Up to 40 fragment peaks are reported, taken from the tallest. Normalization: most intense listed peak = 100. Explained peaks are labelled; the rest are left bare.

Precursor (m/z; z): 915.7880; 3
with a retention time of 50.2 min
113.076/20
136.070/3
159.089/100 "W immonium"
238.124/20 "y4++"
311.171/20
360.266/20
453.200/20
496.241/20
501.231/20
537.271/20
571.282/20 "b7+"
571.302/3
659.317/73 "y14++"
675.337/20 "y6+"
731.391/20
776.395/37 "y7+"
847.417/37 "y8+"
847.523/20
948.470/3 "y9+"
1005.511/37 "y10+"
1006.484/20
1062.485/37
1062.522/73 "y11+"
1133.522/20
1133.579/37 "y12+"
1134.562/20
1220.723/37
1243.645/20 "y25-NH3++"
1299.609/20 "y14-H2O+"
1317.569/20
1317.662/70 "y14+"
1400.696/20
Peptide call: AGGGSLQVVISESGWPSAGGTATTVDNAR, probability 90%
Modifications: none
Molecular formula: C115H185N35O43
Monoisotopic mass: 2744.3365 Da
Cleavages seen: 10 of 28
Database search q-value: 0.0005
Order not shown by the fragments: A1-Q7, V8-W15, P16-S17, T24-V25, D26-R29

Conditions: Origin (species): Vitis vinifera. Sample conditions: material: leaf apoplastic fluid; extract: apoplastic proteins, methanol/ammonium acetate precipitated, in-gel trypsin digest. The protein sample was treated with trypsin for digestion. Mass spectrometer: TripleTOF 6600.